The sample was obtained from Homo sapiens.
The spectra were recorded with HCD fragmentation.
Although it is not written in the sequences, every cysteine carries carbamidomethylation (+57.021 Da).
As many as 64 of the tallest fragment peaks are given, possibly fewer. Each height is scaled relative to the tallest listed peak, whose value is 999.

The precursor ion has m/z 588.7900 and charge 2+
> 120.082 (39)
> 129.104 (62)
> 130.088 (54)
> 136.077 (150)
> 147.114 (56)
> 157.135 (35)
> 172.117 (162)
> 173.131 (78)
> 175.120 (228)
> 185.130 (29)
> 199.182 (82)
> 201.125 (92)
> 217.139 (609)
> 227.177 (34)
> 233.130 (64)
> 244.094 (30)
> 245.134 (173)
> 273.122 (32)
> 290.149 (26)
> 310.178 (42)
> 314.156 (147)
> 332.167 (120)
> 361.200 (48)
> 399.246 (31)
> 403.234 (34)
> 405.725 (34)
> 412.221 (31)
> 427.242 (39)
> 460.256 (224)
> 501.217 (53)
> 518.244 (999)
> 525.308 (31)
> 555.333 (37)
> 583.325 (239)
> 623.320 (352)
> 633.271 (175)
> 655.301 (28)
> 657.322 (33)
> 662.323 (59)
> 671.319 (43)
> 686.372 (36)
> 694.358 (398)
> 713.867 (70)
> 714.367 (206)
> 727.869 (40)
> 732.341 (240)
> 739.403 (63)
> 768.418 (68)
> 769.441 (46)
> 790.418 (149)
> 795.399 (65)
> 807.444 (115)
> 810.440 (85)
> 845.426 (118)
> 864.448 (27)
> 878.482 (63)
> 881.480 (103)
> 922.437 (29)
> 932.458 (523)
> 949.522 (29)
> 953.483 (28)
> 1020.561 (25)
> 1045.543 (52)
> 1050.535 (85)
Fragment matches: 173.131 is internal LS-28, 175.120 is y1, 201.125 is internal LS, 217.139 is a2, 245.134 is b2, 273.122 is y2-17, 290.149 is y2, 314.156 is b3-18, 332.167 is b3, 427.242 is b4-18, 501.217 is y4-17, 518.244 is y4, 633.271 is y5, 732.341 is y6, 845.426 is y7, 932.458 is y8, 1045.543 is y9
Top hit: MLSLVDPMDR
How sure: fairly high
Modified residues: none
Precursor mass error: -2.1 ppm
Matched intensity: 49%
Organism: Homo sapiens
Neutral mass: 1175.565 Da